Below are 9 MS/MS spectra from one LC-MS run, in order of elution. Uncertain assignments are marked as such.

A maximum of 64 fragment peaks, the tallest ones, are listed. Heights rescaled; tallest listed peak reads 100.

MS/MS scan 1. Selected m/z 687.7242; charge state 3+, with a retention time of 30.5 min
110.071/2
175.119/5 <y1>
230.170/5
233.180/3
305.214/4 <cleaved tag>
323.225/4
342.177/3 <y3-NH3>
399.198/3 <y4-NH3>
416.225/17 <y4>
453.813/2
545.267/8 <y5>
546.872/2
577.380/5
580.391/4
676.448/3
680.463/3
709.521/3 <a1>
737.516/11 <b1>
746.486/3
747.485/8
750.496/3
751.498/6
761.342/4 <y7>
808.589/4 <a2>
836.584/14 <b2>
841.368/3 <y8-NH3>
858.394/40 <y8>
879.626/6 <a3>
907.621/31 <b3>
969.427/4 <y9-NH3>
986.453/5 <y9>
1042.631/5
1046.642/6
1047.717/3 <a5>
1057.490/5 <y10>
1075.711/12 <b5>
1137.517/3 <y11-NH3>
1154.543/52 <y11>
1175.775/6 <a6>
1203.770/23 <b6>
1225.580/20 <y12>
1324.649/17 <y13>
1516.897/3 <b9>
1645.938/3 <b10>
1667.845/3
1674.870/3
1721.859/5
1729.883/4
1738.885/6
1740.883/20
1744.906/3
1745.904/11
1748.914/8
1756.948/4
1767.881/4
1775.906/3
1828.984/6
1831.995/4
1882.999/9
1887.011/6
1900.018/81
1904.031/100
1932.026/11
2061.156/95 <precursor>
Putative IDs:
- (tmtpro)-K(tmtpro)VAPAQPSEEGPSR (firm, 99%)
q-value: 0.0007

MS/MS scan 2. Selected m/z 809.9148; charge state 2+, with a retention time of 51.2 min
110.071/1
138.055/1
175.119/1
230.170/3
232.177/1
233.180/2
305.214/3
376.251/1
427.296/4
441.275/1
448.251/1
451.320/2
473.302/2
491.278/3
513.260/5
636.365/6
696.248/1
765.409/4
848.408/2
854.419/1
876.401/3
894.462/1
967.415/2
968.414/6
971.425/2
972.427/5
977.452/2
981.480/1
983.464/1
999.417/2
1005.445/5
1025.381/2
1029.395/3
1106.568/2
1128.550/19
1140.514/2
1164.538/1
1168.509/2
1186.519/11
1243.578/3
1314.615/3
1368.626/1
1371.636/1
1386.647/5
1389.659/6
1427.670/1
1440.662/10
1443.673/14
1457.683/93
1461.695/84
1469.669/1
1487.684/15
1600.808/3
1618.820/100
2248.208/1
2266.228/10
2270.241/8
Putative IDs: unidentified

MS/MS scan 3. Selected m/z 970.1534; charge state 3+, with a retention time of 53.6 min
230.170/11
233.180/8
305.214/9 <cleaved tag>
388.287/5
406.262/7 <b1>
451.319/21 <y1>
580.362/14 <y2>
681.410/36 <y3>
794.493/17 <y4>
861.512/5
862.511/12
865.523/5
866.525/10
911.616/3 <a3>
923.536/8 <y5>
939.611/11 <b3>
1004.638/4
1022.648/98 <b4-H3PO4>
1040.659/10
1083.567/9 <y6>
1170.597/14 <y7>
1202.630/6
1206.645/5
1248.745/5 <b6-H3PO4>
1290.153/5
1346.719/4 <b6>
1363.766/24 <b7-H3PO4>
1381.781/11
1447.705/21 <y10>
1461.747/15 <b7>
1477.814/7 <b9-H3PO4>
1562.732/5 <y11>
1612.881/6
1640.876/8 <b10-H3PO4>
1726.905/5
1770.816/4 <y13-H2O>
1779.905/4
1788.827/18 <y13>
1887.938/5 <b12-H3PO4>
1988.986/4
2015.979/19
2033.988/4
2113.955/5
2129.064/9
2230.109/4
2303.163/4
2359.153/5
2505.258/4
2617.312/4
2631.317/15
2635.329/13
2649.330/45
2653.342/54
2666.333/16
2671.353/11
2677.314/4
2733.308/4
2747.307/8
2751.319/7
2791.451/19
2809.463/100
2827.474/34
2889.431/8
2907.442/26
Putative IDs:
- (tmtpro)-TTK(tmtpro)T(ph)PEDGGYSC(cam)EITEK(tmtpro) (firm, 98%)
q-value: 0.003

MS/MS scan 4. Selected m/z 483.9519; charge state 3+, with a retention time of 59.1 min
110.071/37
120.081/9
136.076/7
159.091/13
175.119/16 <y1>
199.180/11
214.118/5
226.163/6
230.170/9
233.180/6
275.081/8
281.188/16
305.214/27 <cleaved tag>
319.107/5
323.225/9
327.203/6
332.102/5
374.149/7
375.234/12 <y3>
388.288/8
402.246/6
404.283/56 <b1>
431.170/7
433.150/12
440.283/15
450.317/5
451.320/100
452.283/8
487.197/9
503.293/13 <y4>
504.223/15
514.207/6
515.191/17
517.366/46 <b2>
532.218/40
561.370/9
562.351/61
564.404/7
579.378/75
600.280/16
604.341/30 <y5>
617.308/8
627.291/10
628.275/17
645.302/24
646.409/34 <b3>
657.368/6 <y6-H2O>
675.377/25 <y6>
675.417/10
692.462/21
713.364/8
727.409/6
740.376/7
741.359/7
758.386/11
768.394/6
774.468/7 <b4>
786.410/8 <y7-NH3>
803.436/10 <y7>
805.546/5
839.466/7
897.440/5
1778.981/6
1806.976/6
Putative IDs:
- (tmtpro)-VLEQATQSLR isolated at M+1 (firm, 99%)
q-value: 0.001

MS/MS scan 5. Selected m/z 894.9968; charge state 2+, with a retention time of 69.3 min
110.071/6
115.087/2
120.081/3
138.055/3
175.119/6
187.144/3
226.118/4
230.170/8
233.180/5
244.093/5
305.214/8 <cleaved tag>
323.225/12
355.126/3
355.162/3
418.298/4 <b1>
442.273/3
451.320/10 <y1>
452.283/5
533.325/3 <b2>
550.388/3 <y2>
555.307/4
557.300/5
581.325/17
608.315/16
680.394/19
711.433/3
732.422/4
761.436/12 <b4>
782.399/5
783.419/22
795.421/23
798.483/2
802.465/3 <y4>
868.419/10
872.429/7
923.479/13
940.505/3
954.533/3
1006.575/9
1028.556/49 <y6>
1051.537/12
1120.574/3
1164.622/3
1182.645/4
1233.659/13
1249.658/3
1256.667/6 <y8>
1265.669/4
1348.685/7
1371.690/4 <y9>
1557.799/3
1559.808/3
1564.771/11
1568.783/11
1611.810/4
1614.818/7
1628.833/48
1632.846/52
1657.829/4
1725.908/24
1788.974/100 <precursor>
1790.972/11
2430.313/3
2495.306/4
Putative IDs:
- (tmtpro)-IDIDPEETVK(tmtpro) plus a sodium ion in place of a proton (+21.982 Da), site not determined (tentative, 40%)
- anything else (tentative, 60%)

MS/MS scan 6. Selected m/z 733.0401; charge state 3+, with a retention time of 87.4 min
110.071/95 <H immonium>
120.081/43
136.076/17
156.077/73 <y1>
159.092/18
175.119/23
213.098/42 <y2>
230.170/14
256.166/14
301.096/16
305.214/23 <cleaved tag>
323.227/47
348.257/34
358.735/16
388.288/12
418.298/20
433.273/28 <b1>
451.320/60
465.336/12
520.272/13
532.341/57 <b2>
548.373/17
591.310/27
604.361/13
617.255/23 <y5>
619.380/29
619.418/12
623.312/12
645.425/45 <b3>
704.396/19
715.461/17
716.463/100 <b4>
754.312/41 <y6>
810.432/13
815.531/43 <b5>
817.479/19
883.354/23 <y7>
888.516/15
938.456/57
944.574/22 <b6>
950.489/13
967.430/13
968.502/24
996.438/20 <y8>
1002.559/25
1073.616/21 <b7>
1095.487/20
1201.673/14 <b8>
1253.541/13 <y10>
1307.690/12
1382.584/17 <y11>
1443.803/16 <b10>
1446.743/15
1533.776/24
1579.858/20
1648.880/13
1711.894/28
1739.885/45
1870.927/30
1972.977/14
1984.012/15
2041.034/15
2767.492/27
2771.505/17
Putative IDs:
- (tmtpro)-QVLAVEEQLEHC(cam)MLGH (firm, 99%)
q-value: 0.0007

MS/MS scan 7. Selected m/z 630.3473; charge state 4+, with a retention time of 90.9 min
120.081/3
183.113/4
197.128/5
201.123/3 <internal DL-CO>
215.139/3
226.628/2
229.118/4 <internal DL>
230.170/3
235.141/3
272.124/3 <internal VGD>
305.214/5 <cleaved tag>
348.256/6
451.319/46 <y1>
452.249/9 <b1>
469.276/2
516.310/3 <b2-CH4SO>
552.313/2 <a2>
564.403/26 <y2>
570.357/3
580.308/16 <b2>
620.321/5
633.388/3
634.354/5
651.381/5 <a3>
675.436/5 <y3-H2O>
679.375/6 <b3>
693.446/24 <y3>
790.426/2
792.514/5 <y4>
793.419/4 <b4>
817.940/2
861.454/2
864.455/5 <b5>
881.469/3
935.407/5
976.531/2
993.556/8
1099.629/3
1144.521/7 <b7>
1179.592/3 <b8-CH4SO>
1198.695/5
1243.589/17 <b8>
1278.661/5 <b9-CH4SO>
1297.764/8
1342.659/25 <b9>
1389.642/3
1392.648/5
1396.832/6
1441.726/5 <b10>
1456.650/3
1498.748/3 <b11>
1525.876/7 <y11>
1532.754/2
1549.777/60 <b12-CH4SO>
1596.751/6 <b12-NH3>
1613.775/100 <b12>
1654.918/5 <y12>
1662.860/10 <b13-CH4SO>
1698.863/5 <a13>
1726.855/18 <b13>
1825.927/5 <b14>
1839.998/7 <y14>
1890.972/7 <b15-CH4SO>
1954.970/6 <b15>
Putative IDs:
- (tmtpro)-M(ox)QVNAEEVVVGDLVEIK(tmtpro) + a sodium ion in place of a proton (+21.982 Da) (site open) (good, 90%)

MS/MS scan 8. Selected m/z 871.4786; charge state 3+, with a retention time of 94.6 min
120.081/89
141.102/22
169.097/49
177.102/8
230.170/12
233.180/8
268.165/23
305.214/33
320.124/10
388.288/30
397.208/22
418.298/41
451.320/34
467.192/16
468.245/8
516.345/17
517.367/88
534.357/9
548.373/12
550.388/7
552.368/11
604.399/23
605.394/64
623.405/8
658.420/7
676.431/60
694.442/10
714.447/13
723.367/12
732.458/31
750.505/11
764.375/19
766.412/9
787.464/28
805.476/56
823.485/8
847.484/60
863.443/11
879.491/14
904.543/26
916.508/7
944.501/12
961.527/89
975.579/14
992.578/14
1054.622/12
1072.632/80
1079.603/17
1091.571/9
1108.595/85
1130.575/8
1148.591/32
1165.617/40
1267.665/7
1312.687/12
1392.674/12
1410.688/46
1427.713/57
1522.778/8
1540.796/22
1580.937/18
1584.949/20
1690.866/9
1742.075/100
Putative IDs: not identified

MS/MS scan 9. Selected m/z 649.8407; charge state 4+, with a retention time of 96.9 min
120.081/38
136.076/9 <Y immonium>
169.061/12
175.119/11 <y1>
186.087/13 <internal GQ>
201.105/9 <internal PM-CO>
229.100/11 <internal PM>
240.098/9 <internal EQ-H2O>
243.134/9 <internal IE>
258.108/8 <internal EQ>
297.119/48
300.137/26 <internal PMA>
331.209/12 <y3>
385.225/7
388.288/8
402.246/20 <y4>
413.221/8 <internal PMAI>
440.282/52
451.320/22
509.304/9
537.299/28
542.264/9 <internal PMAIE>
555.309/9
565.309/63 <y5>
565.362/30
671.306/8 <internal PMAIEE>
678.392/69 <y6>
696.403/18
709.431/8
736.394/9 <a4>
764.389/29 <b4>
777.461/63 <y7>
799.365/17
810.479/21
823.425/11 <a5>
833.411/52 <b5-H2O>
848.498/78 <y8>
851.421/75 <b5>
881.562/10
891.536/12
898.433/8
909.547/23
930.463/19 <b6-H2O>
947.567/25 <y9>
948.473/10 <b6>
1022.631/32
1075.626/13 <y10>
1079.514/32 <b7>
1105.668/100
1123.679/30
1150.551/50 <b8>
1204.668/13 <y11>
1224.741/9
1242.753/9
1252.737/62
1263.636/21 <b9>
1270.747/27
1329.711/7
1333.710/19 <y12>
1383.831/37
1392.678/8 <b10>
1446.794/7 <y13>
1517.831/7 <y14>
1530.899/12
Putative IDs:
- (tmtpro)-Q(-nh3)GQYSPMAIEEQVAVIYAGVR (speculative, 35%)
- (tmtpro)-QGQ(-nh3)YSPMAIEEQVAVIYAGVR (speculative, 35%)
- anything else (speculative, 30%)
These differ only in where the modification sits.

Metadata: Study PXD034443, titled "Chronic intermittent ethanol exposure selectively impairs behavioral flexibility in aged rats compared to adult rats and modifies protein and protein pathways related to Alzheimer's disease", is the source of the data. Taxon: Rattus norvegicus. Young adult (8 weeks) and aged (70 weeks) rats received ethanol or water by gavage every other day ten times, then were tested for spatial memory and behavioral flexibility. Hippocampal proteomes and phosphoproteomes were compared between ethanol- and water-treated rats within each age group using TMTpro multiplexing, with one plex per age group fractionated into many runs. Hippocampus homogenized in 8 M urea/HEPES by sonication, reduced with TCEP, alkylated with iodoacetamide, trypsin digested; TMTpro labelled, fractionated, phosphopeptides enriched for phospho runs; analysed on Q Exactive HF. Sample details: material: hippocampus; time: aged (70 weeks old at start); tmt mix: ethanol gavage and water gavage rats; fraction: 17. The protease used was trypsin. Tandem mass spectra were obtained on Q Exactive HF.